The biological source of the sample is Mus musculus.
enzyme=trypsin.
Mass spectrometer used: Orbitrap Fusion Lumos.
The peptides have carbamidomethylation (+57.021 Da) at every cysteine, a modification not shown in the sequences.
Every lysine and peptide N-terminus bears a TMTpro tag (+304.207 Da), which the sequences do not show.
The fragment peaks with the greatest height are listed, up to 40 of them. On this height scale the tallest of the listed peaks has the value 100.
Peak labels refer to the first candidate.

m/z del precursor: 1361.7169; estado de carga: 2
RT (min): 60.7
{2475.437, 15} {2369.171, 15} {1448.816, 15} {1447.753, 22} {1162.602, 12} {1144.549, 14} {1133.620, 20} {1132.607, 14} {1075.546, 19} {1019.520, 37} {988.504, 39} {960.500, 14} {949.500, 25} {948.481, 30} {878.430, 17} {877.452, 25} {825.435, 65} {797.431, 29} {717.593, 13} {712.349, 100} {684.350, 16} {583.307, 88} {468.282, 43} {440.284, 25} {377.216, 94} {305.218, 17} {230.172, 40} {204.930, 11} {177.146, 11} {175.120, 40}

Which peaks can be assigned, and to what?
175.120 -> y1, 377.216 -> y3, 877.452 -> y8, 948.481 -> y9, 1019.520 -> y10, 1132.607 -> y11, 949.500 -> y18^2+, 468.282 -> b1, 583.307 -> b2, 712.349 -> b3, 825.435 -> b4, 988.504 -> b5, 1075.546 -> b6, 1144.549 -> b7-18, 440.284 -> a1, 684.350 -> a3, 305.218 -> tag ion, 1133.620 -> y11 isotope

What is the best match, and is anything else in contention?
YDELYSSLTTLLAAGSQLDTTR, 0.99

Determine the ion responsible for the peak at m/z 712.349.
The peak at m/z 712.349 is assigned to b3, which represents the first 3 residues (YDE), charge 1+.

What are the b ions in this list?
b1, b2, b3, b4, b5 and b6.

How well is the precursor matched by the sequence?
Taking 1361.7089 as the calculated m/z, the error equals +5.8 ppm.